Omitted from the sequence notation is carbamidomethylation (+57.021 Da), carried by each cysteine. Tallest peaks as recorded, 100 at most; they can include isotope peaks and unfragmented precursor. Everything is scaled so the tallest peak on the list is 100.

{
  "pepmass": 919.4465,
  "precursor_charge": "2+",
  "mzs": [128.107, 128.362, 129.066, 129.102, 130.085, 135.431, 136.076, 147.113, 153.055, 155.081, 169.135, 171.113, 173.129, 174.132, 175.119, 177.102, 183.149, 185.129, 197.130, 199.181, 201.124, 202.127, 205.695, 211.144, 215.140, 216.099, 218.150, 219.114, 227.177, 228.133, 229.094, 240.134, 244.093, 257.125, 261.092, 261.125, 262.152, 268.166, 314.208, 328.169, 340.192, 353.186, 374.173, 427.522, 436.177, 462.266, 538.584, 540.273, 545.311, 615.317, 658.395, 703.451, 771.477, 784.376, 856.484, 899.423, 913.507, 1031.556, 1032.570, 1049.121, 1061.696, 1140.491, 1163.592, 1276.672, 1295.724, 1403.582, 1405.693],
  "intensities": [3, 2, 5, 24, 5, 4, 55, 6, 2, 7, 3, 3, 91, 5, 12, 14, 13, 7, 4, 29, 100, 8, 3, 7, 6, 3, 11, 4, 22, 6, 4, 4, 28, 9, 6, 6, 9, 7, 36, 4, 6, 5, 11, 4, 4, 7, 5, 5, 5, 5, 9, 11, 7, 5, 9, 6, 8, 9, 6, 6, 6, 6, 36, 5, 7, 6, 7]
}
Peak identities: 175.119 -> y1 | 262.152 -> y2 | 462.266 -> y4 | 703.451 -> y6 | 1163.592 -> y10 | 1276.672 -> y11 | 1405.693 -> y12 | 171.113 -> b2
Best candidate: LGM[Oxidation]DELSEEDKLTVSR
Assignment confidence: probable
PTMs: oxidation on M3
Molecular formula: C75H128N20O31S
Calculated monoisotopic mass: 1836.8775 Da
Backbone bonds with an ion: 8 of 15
Source protein: ATP synthase F(1) complex catalytic subunit beta, mitochondrial (Atp5f1b, P56480)
Location: 441-456
Species: Mus musculus
Specificity: one end was not made by the enzyme

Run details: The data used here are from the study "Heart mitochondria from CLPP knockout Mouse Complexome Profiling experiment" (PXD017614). Source organism: Mus musculus. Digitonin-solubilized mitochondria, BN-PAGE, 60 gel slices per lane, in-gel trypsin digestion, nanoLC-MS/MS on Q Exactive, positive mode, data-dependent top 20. Protein cleavage by trypsin. Instrument of acquisition: Q Exactive. Where isotope peaks gave a fragment's charge, it was converted to its singly charged m/z.